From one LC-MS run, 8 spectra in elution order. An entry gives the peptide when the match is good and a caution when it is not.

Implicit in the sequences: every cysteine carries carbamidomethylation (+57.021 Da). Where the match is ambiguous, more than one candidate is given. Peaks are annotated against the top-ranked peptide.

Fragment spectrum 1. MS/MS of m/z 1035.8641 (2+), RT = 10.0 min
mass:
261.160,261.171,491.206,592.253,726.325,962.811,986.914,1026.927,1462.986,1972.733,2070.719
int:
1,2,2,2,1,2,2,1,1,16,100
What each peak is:
y2: 261.16
y4: 491.21
y5: 592.25
b16^2+: 962.81
parent: 2070.72
Best match: RS(+79.97)DVQEESEGS(+79.97)DTDDNK (confidence 30%); else RS(+79.97)DVQEES(+79.97)EGSDTDDNK (confidence 30%); else RSDVQEES(+79.97)EGS(+79.97)DTDDNK (confidence 25%); else something unlisted (confidence 15%)
Too few site-determining ions to place the modification firmly.

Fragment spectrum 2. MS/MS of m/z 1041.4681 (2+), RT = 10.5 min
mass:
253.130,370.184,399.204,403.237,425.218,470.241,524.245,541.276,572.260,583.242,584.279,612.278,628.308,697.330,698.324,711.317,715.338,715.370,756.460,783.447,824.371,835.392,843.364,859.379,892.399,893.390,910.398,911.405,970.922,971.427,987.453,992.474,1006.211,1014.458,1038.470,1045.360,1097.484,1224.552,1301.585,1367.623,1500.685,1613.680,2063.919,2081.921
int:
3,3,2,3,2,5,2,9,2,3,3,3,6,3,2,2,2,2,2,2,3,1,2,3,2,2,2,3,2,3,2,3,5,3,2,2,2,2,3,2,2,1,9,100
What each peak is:
y5: 583.24
y6: 711.32
y8: 910.40
y9: 1038.47
y11^2+: 612.28
y13: 1367.62
b4: 399.20
b5: 470.24
b6: 541.28
b7: 628.31
b8: 715.34
b10: 859.38
b11: 987.45
y8-H2O: 892.40
y8-NH3: 893.39
b3-H2O: 253.13
b6-NH3: 524.25
b8-H2O: 697.33
b8-NH3: 698.32
parent-H3PO4^2+: 992.47
Best match: AAQQAASSSGQGQQAQT(+79.97)PTGK (confidence 65%); else AAQQAASSSGQGQQAQTPT(+79.97)GK (confidence 35%)
Too few site-determining ions to place the modification firmly.

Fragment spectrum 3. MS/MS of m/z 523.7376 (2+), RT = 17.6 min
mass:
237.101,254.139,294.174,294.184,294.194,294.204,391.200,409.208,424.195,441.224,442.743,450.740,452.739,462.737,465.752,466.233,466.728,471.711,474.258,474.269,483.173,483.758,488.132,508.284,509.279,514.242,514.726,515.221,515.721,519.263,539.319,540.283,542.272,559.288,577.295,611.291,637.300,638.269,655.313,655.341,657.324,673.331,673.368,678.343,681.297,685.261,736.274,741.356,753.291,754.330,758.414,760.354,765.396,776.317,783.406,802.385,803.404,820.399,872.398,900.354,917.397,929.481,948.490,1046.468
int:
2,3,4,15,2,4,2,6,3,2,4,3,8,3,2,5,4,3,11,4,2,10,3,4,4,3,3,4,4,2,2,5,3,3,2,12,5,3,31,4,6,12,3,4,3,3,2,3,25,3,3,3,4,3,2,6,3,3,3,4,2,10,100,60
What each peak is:
y2: 294.18
y3: 409.21
y4: 508.28
y6: 776.32
b5: 638.27
b6: 753.29
b7: 900.35
y3-H2O: 391.20
y5-H3PO4: 577.30
y6-H3PO4: 678.34
b4-H3PO4: 441.22
b5-H3PO4: 540.28
b6-H3PO4: 655.31
b6-NH3: 736.27
b7-H3PO4: 802.39
parent-H2O^2+: 514.73
parent-NH3^2+: 515.22
parent: 1046.47
parent-NH3^2+ 13C: 515.72
Best match: NRTS(+79.97)VDFK (confidence 70%); else NRT(+79.97)SVDFK (confidence 25%)
Too few site-determining ions to place the modification firmly.

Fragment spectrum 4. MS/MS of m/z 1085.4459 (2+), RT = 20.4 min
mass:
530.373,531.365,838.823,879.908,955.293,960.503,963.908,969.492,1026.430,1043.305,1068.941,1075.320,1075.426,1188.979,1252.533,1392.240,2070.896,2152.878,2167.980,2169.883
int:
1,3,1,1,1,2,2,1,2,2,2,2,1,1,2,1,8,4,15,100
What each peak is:
y5: 530.37
y9: 960.50
y18^2+: 963.91
parent: 2169.88
Best match: DQQPSGS(+79.97)EGEDDDAEAALKK (confidence 35%); else DQQPS(+79.97)GSEGEDDDAEAALKK (confidence 25%); else something unlisted (confidence 40%)
Too few site-determining ions to place the modification firmly.

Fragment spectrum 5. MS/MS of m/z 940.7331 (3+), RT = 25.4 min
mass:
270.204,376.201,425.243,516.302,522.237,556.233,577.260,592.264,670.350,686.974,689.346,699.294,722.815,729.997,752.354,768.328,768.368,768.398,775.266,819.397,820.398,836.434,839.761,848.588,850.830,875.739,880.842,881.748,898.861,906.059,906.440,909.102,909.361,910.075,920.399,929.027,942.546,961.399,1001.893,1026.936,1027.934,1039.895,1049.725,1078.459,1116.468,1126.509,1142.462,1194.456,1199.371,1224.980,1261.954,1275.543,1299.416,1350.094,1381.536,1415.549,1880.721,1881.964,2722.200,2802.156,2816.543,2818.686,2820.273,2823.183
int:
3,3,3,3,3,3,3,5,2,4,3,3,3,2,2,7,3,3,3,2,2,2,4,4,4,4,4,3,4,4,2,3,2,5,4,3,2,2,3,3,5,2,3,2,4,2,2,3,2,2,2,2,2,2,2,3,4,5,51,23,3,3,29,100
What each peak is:
y3: 376.20
y5: 592.26
y7: 819.40
y8: 906.44
y9^2+: 522.24
y18^2+: 1026.94
b6: 768.33
b6-H3PO4: 670.35
b12-NH3: 1381.54
b15-NH3^2+: 880.84
Best match: RLS(+79.97)TTEPSDDDTVS(+79.97)LHSQVSESNR (confidence 30%); else RLST(+79.97)TEPSDDDTVS(+79.97)LHSQVSESNR (confidence 15%); else RLS(+79.97)TTEPSDDDT(+79.97)VSLHSQVSESNR (confidence 10%); else RLSTT(+79.97)EPSDDDTVS(+79.97)LHSQVSESNR (confidence 5%); else something unlisted (confidence 40%)
Too few site-determining ions to place the modification firmly.

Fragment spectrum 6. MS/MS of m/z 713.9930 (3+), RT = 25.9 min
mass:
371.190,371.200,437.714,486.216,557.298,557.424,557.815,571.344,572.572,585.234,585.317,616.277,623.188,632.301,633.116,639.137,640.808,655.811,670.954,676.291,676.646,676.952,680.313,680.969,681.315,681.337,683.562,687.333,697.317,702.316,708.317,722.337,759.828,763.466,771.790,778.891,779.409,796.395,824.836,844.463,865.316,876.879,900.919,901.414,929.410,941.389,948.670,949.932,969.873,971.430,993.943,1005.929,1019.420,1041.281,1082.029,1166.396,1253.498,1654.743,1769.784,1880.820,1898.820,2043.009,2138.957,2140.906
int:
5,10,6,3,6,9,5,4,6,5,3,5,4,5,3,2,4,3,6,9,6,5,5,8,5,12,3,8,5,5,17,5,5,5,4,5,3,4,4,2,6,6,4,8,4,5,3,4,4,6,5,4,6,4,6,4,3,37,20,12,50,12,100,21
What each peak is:
y5: 585.32
y9^2+: 557.30
y10^2+: 640.81
y11^2+: 722.34
y13: 1654.74
y14: 1769.78
y15: 1898.82
b3: 371.19
b4: 486.22
b6: 697.32
y13-H3PO4^2+: 778.89
y14-NH3^2+: 876.88
y15-H2O: 1880.82
y15-H3PO4^2+: 900.92
y15-NH3^2+: 941.39
b8-H3PO4: 929.41
b11-H3PO4^2+: 655.81
parent-H3PO4^3+: 681.34
parent-NH3^3+: 708.32
y15-H3PO4^2+ 13C: 901.41
Best match: LQEDPNYS(+79.97)PQRFPNAQR (confidence 99%)
Calculated mass: 2138.9535 Da; Residues the ladder does not order: L1-Q2, P5-N6, P9-F12, P13-R17

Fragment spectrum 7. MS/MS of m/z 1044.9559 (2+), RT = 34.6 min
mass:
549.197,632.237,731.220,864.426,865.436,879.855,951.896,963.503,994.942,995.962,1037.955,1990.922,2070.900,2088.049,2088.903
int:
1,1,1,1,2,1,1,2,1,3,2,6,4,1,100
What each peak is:
y7: 864.43
y8: 963.50
b6: 549.20
b7-H3PO4: 632.24
parent-H3PO4^2+: 995.96
parent: 2088.90
Best match: SMGTGDT(+79.97)PGLEVPSS(+79.97)PLRK (confidence 45%); else SMGTGDT(+79.97)PGLEVPS(+79.97)SPLRK (confidence 10%); else something unlisted (confidence 45%)
Too few site-determining ions to place the modification firmly.

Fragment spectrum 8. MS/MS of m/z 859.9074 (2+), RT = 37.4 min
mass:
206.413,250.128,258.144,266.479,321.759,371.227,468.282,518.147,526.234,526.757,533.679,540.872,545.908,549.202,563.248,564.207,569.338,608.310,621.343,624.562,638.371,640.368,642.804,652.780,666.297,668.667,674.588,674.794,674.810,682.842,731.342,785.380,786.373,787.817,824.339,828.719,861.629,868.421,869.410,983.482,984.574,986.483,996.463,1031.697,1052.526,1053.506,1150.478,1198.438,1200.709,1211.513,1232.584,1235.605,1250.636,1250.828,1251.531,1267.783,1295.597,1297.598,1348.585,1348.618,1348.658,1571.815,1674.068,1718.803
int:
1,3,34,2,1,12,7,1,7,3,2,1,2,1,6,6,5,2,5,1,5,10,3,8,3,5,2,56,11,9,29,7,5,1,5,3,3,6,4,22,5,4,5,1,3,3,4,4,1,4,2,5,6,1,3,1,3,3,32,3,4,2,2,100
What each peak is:
y6: 785.38
y8: 983.48
y9: 1150.48
y10: 1251.53
y11: 1348.59
y11^2+: 674.79
y12^2+: 731.34
b3: 258.14
b4: 371.23
b5: 468.28
b6: 569.34
b12: 1295.60
y7-H2O: 868.42
y7-NH3: 869.41
y9-H3PO4: 1052.53
y9-H3PO4^2+: 526.76
parent: 1718.80
int PTS(+79.97)PT: 564.21
Best match: SGIIPTS(+79.97)PTPYTYNK (confidence 98%)
Calculated mass: 1717.7964 Da; Residues the ladder does not order: S1-I3, P8-T9, P10-T12, Y13-K15

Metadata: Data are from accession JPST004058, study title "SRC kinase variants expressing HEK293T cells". The sample was taken from Homo sapiens. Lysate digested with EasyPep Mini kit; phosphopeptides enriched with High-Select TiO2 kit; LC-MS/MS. Experimental condition: strain: HEK293T; material: cell lysate; extract: TiO2 phosphopeptide enrichment; genotype: GFP only (control). Proteolysis: trypsin.